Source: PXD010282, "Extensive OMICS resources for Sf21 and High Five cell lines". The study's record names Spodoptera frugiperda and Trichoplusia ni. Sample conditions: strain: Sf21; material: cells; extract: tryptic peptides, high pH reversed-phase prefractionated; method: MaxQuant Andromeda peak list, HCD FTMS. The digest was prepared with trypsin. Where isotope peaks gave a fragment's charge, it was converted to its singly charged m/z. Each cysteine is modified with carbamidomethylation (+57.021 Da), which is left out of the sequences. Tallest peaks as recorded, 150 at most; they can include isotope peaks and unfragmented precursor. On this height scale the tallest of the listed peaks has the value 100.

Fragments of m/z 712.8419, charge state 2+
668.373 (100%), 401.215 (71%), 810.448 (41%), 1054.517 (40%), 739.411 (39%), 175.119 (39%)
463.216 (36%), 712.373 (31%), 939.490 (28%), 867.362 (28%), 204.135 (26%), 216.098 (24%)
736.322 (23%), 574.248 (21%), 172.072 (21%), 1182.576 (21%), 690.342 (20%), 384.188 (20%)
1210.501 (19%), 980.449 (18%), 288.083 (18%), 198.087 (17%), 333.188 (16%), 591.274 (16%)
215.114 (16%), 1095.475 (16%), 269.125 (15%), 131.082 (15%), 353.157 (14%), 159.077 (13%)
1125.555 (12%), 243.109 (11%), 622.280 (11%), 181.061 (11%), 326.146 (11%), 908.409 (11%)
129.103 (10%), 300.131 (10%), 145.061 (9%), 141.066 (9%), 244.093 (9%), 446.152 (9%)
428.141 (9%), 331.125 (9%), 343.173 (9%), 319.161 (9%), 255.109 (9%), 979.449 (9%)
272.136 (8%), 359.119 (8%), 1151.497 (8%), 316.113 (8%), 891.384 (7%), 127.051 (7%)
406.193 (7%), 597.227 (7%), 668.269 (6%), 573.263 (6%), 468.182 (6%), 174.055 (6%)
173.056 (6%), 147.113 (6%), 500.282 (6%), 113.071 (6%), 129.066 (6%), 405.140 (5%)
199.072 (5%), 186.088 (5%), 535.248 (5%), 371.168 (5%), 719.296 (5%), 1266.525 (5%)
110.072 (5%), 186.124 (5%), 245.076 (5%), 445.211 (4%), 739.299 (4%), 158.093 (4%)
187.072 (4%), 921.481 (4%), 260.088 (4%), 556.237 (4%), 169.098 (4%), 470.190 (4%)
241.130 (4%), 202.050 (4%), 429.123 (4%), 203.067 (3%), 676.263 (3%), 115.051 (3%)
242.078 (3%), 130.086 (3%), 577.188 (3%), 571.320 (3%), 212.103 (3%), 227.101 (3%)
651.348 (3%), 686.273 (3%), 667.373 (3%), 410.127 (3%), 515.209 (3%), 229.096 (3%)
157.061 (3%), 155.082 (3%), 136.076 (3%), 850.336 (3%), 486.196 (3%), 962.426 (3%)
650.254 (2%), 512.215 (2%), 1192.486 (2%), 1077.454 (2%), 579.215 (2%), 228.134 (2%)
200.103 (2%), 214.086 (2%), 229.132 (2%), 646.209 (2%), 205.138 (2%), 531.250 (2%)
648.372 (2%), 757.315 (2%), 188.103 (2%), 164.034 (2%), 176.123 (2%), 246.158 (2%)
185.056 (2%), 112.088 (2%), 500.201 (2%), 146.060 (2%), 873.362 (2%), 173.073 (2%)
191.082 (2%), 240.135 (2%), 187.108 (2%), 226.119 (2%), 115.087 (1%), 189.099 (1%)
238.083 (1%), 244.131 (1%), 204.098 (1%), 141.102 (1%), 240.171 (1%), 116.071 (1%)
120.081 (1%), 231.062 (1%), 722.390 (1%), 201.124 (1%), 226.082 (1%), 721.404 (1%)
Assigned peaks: y1+ +R (175.119) | y3+ +PE (401.215) | y4+ +V (500.282) | y5+ +A (571.320) | y6+ +P (668.373) | y7+ +A (739.411) | y8+ +A (810.448) | y9+ +E (939.490) | y10+ +D (1054.517) | y11+ +A (1125.555) | y12+ +G (1182.576) | b2+ +GG (115.051) | b3+ +G (172.072) | b4+ +A (243.109) | b5+ +G (300.131) | b6+ +A (371.168) | b7+ +D (486.196) | b9+ +EA (686.273) | b10+ +A (757.315) | y1-NH3+ (158.093) | y3-NH3+ (384.188) | y6-NH3+ (651.348) | y7-H2O+ (721.404) | y7-NH3+ (722.390) | y9-H2O+ (921.481) | b6-H2O+ (353.157) | b7-H2O+ (468.182) | b8-H2O+ (597.227) | b9-H2O+ (668.269) | b10-H2O+ (739.299) | a4+ (215.114) | a5+ (272.136) | a6+ (343.173) | int GA (129.066) | int AP-CO (141.102) | int AD-CO (159.077) | int AP (169.098) | int GGA (186.088) | int AD (187.072) | int AGA (200.103) | int PE (227.101) | int AAP (240.135) | int GAD (244.093) | int DE (245.076) | int ADE (316.113) | immonium R-NH3 (112.088) | b3+ iso1 (173.073) | y1+ iso1 (176.123)
Candidates, best first:
1. GGGAGADEAAPAVPER	firm
Calculated monoisotopic mass: 1423.6692 Da
Matched intensity: 47%
Bonds covered: 13 of 15
From protein: PH and SEC7 domain-containing protein isoform X1 (LOC118268405, A0A9R0F4L0)
Position in protein: 982-997